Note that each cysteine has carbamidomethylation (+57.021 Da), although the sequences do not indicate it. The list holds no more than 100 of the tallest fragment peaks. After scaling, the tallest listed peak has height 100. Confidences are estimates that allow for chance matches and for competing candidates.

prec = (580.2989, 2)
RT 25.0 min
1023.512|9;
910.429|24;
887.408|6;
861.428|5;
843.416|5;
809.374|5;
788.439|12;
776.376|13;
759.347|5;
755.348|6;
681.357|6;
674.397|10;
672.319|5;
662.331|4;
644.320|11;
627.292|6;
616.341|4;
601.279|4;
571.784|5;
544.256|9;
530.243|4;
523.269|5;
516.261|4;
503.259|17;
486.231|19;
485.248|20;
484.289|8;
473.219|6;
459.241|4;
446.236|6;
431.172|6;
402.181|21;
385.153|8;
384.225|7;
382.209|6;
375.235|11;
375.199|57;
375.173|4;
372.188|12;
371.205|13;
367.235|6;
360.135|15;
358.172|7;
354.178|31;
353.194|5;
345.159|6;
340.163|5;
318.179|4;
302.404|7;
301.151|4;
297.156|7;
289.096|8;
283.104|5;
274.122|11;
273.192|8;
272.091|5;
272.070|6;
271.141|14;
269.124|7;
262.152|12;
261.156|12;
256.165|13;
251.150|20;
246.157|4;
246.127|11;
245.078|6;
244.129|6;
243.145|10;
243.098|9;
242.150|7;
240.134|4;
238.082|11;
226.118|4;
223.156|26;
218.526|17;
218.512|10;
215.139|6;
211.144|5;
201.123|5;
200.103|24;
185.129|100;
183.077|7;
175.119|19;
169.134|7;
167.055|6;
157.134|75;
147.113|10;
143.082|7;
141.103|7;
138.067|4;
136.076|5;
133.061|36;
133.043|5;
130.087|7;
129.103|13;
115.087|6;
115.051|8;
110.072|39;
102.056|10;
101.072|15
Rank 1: LAAQCIQK[GG]N
Match confidence: high
PTMs: a diglycine remnant of ubiquitin on K8
Precursor mass error: +1.5 ppm
Bond coverage: 7 of 8
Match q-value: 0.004
Species: Homo sapiens
Observed mass: 1158.583 Da
Specificity: one end was not made by the enzyme
Fragment assignments:
- 101.072: imm(Q)
- 115.051: y1-H2O
- 133.043: imm(C(cam))
- 133.061: y1
- 157.134: a2
- 185.129: b2
- 256.165: b3
- 271.141: int(AAQ)
- 358.172: y2-NH3
- 360.135: int(AQC)
- 375.199: y2
- 384.225: b4
- 402.181: int(QCI)
- 431.172: int(AAQC)
- 473.219: int(AQCI)
- 484.289: int(IQK[GG])
- 485.248: y3-H2O
- 486.231: y3-NH3
- 503.259: y3
- 516.261: a5
- 530.243: int(QCIQ)
- 544.256: b5
- 571.784: prec-NH3²⁺
- 616.341: y4
- 644.320: int(CIQK[GG])
- 759.347: y5-NH3
- 776.376: y5
- 887.408: y6-NH3

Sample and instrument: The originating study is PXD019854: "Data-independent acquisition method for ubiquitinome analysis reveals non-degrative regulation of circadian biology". Source species: Homo sapiens. Recorded for this sample: strain: U2OS; material: cells; treatment: MG132 (proteasome inhibitor); dose: 10 µM; time: 4 h; medium: DMEM with 10% fetal bovine serum; extract: diGly (K-ε-GG) antibody enrichment; fraction: pool P2. Enzyme used for proteolysis: trypsin. Setup: Q Exactive, HCD.